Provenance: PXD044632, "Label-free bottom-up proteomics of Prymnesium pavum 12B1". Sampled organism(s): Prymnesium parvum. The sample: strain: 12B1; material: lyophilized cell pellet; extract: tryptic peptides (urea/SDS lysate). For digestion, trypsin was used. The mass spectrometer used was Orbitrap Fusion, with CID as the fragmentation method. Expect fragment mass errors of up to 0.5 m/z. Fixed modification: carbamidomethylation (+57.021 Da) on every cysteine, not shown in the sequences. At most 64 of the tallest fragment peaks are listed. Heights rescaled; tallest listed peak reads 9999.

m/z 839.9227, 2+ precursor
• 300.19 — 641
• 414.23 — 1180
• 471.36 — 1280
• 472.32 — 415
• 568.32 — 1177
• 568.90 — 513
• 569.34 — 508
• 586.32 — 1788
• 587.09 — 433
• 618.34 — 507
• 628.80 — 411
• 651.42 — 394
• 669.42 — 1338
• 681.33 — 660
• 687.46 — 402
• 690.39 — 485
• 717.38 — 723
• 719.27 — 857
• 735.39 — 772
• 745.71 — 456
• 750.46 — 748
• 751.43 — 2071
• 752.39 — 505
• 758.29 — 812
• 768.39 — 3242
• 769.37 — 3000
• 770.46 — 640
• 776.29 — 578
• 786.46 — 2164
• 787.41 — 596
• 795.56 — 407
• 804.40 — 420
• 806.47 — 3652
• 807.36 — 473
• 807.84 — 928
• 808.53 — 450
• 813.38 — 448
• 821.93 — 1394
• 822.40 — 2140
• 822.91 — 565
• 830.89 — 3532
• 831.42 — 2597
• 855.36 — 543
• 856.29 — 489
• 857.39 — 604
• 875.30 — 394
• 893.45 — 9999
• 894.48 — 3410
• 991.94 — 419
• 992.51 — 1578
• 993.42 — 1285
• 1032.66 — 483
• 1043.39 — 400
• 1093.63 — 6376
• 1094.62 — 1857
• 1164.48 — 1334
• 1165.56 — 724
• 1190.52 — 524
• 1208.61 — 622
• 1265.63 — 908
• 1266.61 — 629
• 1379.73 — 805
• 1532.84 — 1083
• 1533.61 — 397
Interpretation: LWNTATVSSTM(ox)GPGIK [high]
PTMs: oxidation on M11
Elemental formula: C73H119N19O24S
Calculated mass: 1677.8396 Da
Precursor mass error: -5.2 ppm
Share of listed intensity explained: 65%
Source protein: Ribosomal protein (AB1Y20_022200, A0AB34JFN0)
Position in protein: 245-260
Neutral mass: 1677.831 Da
Identified fragments: 893.45 y9, 1093.63 y11, 806.47 y8, 830.89 p-H2O^2, 894.48 y9+i, 768.39 b7-H2O, 786.46 b7, 1094.62 y11+i, 586.32 b5, 992.51 y10, 669.42 b6-H2O, 1164.48 y12, 471.36 y5, 414.23 b3 or y4, 568.32 b5-H2O, 1532.84 b15, 1265.63 y13 or b12, 719.27 y7, 1379.73 y14, 1165.56 y12+i, 1208.61 b11, 787.41 b7+i, 855.36 b8-H2O, 1190.52 b11-H2O, 618.34 y6, 690.39 y14^2, 807.36 y8+i, 472.32 y5+i, 687.46 b6